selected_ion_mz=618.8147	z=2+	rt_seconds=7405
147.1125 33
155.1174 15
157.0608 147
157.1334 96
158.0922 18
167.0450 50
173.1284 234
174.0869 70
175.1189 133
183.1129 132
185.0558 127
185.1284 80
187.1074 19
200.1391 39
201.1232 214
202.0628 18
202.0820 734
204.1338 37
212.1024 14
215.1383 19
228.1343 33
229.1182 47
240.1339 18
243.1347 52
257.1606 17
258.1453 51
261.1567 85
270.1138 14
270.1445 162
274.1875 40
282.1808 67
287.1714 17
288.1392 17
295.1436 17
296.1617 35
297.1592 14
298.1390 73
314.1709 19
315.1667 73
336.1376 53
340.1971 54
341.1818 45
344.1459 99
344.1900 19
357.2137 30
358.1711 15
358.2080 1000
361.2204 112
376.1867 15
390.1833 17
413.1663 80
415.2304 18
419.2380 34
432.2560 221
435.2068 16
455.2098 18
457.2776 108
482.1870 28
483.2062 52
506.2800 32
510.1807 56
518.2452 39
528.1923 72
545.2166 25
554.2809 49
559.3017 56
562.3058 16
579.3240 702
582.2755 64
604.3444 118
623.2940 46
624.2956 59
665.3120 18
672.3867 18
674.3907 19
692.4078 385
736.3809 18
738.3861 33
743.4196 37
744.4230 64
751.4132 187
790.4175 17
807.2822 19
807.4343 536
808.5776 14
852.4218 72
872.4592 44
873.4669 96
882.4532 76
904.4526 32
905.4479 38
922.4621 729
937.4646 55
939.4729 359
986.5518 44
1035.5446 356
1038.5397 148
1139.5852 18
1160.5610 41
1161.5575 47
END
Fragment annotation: 175.12 y1, 274.19 y2, 361.22 y3, 432.26 y4, 579.32 y5, 692.41 y6, 807.43 y7, 922.46 y8, 1035.54 y9, 202.08 b2, 315.17 b3, 545.22 b5, 158.09 y1-NH3, 257.16 y2-NH3, 344.19 y3-NH3, 415.23 y4-NH3, 904.45 y8-H2O, 185.06 b2-NH3, 297.16 b3-H2O, 298.14 b3-NH3, 413.17 b4-NH3, 528.19 b5-NH3, 174.09 a2, 287.17 a3, 187.11 SV internal, 200.14 NL-CO internal, 201.12 LD-CO internal, 228.13 NL internal, 229.12 LD internal, 240.13 ASV-H2O internal, 258.15 ASV internal, 344.15 LDD internal, 376.19 DIF internal
Peptide candidates: {"SNLDDIFASVR": "secure, 99%"}
Modified residues: none
Formula: C53H85N15O19
Precursor mass error: +0.2 ppm
Backbone bonds with an ion: 9 of 10
Source protein: Cysteine desulfurase (B9G79_17370, A0A1Z3NCM2)
Observed mass: 1235.615 Da

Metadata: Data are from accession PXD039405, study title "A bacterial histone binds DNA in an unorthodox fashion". The digesting enzyme was trypsin. These are HCD spectra.